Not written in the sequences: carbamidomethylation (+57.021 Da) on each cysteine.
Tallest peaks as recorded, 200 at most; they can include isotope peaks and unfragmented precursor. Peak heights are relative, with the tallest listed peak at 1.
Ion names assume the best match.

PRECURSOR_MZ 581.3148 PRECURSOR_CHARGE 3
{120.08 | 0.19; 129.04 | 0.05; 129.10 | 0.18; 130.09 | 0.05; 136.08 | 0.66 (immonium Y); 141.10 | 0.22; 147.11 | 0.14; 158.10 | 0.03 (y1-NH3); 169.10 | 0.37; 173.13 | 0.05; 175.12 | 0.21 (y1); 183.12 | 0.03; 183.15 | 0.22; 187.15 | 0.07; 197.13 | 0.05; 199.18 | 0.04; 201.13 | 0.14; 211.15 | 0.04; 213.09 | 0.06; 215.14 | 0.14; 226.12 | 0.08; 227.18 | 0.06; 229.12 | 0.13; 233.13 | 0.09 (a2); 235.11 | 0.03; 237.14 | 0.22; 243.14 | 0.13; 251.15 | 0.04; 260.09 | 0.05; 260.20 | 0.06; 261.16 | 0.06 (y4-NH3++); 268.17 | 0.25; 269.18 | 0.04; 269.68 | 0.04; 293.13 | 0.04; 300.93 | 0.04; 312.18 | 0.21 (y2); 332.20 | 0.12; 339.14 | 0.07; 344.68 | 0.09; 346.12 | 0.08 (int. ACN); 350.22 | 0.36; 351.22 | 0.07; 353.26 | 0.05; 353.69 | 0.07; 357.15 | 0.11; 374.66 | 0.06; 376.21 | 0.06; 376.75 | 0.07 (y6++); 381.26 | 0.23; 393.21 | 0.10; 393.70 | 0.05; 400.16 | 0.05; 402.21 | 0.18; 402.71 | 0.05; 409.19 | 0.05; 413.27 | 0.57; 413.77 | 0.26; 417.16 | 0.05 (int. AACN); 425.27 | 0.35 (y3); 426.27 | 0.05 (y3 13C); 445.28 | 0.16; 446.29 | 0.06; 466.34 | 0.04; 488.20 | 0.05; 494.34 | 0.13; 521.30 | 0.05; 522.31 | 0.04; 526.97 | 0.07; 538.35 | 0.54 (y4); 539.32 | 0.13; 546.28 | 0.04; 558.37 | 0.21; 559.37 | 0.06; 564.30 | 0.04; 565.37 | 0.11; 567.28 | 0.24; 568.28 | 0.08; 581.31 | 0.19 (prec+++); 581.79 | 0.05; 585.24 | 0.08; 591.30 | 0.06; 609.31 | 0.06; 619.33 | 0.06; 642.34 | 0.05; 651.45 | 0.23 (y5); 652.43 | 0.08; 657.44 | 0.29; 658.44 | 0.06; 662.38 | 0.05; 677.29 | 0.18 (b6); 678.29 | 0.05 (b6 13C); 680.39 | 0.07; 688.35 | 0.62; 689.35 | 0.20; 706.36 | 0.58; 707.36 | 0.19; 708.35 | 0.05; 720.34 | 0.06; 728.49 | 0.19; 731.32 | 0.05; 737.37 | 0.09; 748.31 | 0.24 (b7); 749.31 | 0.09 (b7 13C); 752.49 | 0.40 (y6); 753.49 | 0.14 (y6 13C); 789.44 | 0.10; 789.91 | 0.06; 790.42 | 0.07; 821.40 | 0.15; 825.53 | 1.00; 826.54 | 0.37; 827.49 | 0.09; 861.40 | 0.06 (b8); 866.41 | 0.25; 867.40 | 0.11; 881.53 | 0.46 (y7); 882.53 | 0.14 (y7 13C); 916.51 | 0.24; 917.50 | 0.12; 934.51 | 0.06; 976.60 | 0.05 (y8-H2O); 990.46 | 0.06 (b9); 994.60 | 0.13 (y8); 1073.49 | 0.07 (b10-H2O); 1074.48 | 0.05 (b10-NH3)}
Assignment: YPAACNALETLLIHR (confidence 0.99)
Mods: only the fixed ones
Formula: C77H124N22O22S
Calculated mass: 1740.8981 Da
Mass error: +14.0 ppm
Bonds covered: 9 of 14
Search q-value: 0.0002
Source protein: Delta-1-pyrroline-5-carboxylate synthase (ALDH18A1, P54886)
Position in protein: 608-622
Measured neutral mass: 1740.923 Da

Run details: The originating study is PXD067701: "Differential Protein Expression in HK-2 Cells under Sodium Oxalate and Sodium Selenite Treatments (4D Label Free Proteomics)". The sample comes from Homo sapiens. Sample details: strain: HK-2; material: cells. Digest: trypsin. The instrument in this experiment was Q Exactive; ions were fragmented by HCD.